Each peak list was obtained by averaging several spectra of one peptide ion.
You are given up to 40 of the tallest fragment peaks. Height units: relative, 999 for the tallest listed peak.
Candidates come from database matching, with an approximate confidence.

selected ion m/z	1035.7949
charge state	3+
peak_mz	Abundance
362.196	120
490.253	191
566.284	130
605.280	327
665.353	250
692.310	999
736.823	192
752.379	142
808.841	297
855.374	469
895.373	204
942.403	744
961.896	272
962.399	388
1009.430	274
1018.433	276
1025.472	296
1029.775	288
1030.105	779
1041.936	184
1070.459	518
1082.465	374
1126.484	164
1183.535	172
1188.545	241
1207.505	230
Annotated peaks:
362.196 → y3 +NTK
490.253 → y4 +Q
605.280 → y5 +D
692.310 → y6 +S
855.374 → y7 +Y
942.403 → y8 +S
1070.459 → y9 +Q
1183.535 → y10 +I
895.373 → y16^2
566.284 → b5
665.353 → b6 +V
752.379 → b7 +S
1025.472 → b10 +SAD
1188.545 → b11 +Y
961.896 → b19^2
1018.433 → b20^2 +I
1082.465 → b21^2 +Q
1207.505 → b23^2 +SY
808.841 → b16-H2O^2
1009.430 → b20-H2O^2
1029.775 → p-H2O^3
1030.105 → p-NH3^3
962.399 → b19^2 isotope
Interpretation: HTVVEVSSADYGAC(cam)SASNSIQSYSDQNTK 0.99
Mods: carbamidomethylation on C14; Elemental formula: C127H197N37O52S; Monoisotopic mass: 3104.3629 Da; Intensity explained: 94%; Cleavages seen: 14 of 28

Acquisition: Sample species: Zea mays. Precursor fragmentation: CID.